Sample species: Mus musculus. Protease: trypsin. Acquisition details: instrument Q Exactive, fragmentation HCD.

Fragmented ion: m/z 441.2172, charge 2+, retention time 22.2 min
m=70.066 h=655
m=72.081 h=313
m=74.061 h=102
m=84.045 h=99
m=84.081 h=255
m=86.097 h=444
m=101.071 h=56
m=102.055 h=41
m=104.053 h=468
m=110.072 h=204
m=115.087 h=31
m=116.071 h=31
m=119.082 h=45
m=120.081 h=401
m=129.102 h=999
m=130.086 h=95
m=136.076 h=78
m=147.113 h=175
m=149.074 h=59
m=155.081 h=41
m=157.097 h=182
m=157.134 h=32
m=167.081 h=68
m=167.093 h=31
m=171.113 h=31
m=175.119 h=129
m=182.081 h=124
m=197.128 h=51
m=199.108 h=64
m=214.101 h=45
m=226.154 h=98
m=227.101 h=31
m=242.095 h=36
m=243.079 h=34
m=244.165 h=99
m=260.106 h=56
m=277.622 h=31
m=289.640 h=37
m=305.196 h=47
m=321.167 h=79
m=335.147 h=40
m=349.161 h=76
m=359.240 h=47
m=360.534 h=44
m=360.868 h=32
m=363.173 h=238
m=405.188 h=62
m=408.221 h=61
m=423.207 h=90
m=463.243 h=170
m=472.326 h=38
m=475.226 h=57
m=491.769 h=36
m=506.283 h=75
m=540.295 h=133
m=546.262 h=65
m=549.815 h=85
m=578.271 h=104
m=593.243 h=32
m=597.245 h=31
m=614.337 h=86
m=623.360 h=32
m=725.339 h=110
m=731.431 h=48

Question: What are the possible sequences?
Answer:
1. GVFDC[+57.0215]RK, 95%

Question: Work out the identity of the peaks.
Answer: a2 at 129.10, imm(F) at 120.08, imm(V) at 72.08, imm(K-NH3) at 84.08, y5++ at 363.17, b2 at 157.10, y1 at 147.11, y3 at 463.24, y5 at 725.34, y4 at 578.27, y1-NH3 at 130.09, y4++ at 289.64

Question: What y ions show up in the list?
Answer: y1, y3, y4 and y5.

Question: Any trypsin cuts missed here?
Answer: 1 missed: after R6.